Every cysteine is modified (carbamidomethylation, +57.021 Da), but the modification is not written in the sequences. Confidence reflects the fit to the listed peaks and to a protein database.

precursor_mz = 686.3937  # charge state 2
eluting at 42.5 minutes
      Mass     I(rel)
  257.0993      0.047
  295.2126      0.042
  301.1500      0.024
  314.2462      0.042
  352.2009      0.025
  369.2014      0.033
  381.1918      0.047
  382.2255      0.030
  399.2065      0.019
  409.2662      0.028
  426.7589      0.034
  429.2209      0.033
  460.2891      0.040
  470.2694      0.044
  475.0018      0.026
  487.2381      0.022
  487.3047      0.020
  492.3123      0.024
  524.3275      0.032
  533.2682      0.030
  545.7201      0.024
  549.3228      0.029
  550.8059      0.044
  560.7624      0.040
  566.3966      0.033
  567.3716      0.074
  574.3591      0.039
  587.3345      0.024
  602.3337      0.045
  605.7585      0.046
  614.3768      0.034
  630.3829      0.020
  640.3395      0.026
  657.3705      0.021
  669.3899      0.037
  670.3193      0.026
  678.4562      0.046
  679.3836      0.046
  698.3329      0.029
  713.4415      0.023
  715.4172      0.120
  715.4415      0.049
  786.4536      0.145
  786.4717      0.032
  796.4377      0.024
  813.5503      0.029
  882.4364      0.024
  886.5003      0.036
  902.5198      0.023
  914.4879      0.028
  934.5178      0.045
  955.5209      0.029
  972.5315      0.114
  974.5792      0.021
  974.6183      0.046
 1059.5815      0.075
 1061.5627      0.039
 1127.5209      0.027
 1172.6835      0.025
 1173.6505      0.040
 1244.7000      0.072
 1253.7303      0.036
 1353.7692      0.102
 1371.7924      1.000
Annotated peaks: 487.3047: y4; 602.3337: y5; 715.4172: y6; 786.4536: y7; 972.5315: y8; 1059.5815: y9; 657.3705: b6; 470.2694: y4-NH3; 955.5209: y8-NH3; 295.2126: b3-H2O; 640.3395: b6-NH3; 1371.7924: p
ID: KALSWAIDNVVR (good)
Chemical formula: C62H102N18O17 | Calculated monoisotopic mass: 1370.7670 Da | Intensity explained: 48% | Cleavages seen: 6 of 11 | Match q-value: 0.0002 | Organism: Arabidopsis thaliana | Observed mass: 1370.773 Da | Residues the ladder does not order: K1-L3, N9-R12

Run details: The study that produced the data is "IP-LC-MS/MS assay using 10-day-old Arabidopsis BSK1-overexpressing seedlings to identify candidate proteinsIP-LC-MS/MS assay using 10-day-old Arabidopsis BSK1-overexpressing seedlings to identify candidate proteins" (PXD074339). The sample was obtained from Arabidopsis thaliana. Sample conditions: material: seedlings; time: 10 days; extract: anti-GFP immunoprecipitation. Proteins were subjected to digestion with trypsin. Instrument used: timsTOF Pro. Fragmentation used: CID.